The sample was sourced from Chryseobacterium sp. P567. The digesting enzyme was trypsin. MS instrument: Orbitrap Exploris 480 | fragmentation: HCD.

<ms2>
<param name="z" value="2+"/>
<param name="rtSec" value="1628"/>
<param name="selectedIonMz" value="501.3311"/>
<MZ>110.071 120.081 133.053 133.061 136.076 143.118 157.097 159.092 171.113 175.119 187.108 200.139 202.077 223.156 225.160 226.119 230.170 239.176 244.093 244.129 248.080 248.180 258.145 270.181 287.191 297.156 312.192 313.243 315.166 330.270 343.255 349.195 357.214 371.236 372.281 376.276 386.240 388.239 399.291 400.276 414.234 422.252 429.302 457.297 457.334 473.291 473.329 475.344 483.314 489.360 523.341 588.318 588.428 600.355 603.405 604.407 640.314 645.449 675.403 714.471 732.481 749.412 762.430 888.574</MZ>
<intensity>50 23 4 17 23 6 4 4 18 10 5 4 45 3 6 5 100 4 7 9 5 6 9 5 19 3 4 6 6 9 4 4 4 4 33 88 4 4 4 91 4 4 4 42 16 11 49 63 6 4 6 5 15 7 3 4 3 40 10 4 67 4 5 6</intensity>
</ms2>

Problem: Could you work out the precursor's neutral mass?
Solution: Multiplying (m/z − 1.00728) by 2 gives a neutral mass of 1000.648 Da.

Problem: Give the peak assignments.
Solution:
ion	m/z
y1	376.276
y2	475.344
y3	588.428
y4	645.449
y5	732.481
y7	888.574
b2	171.113
b3	270.181
b4	357.214
b5	414.234
y2-H2O	457.334
y5-H2O	714.471
a2	143.118
a5	386.240
int. GVS-H2O	226.119
int. GVS	244.129
int. SGL	258.145
tag ion	230.170

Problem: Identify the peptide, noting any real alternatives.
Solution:
- LGVSGLVK[+229.1629]: 99%